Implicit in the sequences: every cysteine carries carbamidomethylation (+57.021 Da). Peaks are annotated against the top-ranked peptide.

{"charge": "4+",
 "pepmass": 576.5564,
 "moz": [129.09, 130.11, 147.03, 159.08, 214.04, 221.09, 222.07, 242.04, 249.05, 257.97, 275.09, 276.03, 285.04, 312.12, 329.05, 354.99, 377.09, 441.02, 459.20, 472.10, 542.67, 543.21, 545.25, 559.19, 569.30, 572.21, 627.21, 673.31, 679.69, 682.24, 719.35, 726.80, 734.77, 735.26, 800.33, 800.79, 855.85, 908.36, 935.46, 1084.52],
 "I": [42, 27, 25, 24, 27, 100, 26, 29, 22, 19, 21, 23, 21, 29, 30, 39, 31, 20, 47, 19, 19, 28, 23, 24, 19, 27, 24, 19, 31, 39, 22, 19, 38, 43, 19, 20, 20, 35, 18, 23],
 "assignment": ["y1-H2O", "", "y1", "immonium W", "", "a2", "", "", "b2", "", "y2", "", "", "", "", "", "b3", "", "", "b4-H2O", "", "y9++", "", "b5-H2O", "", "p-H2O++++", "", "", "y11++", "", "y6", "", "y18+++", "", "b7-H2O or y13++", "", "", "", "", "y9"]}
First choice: TFQISQLQSWHDLTTEIKK
ID confidence: 99%
PTMs: none | Error: +0.3 ppm | Share of listed intensity explained: 44% | Bond coverage: 8 of 18 | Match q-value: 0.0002 | Protein match: Uncharacterized protein (Tery_3614, Q10YI8) | Residues: 533-551 | Order not fixed by the main ion series: I4-Q8, S9-W10, H11-L13, T14-I17

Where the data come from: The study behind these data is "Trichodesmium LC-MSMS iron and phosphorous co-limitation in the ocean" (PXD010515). Species of origin: Trichodesmium erythraeum IMS101. Sample conditions: strain: IMS101. The protein sample was treated with trypsin for digestion. Acquisition instrument: Orbitrap Fusion. Expect fragment mass errors of up to 0.5 m/z.